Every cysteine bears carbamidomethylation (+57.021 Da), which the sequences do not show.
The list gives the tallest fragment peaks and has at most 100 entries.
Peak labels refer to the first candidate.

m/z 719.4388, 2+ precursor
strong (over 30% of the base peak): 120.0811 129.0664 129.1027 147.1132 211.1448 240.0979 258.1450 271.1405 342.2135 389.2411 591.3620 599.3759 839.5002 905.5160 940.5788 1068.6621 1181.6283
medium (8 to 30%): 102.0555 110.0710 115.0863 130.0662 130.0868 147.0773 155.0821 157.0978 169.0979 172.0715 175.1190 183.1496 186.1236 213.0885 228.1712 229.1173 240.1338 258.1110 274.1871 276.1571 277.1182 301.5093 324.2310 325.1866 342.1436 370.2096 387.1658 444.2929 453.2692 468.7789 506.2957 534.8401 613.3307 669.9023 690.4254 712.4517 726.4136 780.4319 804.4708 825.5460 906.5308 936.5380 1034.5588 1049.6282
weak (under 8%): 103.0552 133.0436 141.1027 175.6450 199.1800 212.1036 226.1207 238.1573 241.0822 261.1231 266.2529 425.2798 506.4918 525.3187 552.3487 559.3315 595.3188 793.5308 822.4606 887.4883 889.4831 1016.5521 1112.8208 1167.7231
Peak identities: 147.1132 y1, 276.1571 y2, 389.2411 y3, 599.3759 y5, 712.4517 y6, 825.5460 y7, 940.5788 y8, 1068.6621 y9, 534.8401 y9^2+, 1167.7231 y10, 669.9023 y12^2+, 157.0978 b2, 271.1405 b3, 370.2096 b4, 613.3307 b6, 726.4136 b7, 839.5002 b8, 936.5380 b9, 468.7789 b9^2+, 1049.6282 b10, 525.3187 b10^2+, 130.0868 y1-NH3, 258.1450 y2-H2O, 595.3188 b6-H2O, 822.4606 b8-NH3, 129.1027 a2, 342.2135 a4, 172.0715 int. GN, 183.1496 int. LP-CO, 211.1448 int. LP, 228.1712 int. VK, 229.1173 int. DL, 324.2310 int. LLP, 453.2692 int. PLLE, 102.0555 imm. E
Interpretation: VGNVKDLLPLLEK - 99%
Modifications: none | Calculated mass: 1436.8603 Da | Backbone bonds with an ion: 12 of 12 | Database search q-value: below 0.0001 | Taxon: Streptomyces peucetius | Neutral mass: 1436.863 Da | Order not shown by the fragments: none
Probably mixed in: EQFETNVFGLVR, 2+, precursor 719.87. Ions: 175.1190 y1, 258.1110 b2, 274.1871 y2, 444.2929 y4, 591.3620 y5, 690.4254 y6, 804.4708 y7, 905.5160 y8, 1034.5588 y9, 1181.6283 y10

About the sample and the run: The biological source of the sample is Streptomyces peucetius subsp. caesius. The proteins had been digested by trypsin. Setup: Q Exactive HF, HCD.